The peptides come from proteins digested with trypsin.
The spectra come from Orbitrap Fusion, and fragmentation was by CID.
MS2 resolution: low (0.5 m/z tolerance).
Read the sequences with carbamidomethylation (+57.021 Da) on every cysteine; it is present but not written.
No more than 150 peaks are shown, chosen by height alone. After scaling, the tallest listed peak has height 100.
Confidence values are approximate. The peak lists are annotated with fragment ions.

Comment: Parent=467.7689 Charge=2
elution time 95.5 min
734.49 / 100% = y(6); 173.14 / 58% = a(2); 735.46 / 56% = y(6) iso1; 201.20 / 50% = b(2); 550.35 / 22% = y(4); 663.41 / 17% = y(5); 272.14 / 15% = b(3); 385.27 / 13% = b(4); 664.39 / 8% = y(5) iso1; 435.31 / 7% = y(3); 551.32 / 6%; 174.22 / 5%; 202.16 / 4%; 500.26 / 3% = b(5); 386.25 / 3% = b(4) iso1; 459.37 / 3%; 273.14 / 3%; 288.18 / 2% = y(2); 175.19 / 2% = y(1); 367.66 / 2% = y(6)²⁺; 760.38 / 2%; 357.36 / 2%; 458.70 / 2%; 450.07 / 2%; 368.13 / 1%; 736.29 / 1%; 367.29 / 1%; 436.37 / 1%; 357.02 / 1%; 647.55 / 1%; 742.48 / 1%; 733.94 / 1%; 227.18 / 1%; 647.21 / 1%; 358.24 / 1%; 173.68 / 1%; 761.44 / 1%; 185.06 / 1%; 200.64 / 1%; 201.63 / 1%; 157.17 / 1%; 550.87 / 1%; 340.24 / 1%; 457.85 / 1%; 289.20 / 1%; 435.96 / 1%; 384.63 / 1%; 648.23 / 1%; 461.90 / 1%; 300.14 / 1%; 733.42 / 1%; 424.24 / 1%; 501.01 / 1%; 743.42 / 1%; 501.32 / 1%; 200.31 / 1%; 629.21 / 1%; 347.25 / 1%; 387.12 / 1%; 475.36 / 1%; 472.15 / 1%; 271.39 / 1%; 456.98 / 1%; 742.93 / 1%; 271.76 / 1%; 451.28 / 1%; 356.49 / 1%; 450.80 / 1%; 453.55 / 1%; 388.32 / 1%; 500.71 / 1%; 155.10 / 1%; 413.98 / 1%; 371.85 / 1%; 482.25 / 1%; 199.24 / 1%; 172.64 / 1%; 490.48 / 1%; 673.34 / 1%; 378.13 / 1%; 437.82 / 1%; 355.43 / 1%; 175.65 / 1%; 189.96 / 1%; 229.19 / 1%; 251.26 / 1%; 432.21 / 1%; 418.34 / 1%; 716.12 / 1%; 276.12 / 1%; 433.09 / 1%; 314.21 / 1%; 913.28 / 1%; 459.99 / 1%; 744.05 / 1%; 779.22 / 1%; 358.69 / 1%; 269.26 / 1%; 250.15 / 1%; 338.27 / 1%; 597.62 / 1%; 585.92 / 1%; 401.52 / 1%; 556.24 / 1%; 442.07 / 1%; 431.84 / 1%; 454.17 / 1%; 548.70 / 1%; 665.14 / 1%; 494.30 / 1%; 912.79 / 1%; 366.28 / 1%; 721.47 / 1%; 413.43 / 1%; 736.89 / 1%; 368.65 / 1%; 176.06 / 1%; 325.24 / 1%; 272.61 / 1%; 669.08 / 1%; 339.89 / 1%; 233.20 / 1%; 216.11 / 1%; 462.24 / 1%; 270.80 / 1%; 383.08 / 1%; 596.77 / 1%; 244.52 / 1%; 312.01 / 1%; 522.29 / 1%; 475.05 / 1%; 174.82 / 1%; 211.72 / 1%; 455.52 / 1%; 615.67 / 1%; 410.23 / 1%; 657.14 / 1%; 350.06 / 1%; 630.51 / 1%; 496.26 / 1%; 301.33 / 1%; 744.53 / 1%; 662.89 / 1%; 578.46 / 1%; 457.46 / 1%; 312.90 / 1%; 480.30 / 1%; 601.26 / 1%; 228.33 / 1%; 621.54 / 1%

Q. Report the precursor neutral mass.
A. Multiplying (m/z − 1.00728) by 2 gives a neutral mass of 933.523 Da.

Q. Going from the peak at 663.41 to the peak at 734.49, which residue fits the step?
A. The spacing comes out at 71.08. That corresponds to alanine (A), residue mass 71.04.

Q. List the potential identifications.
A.
- SIALDFLR, 0.99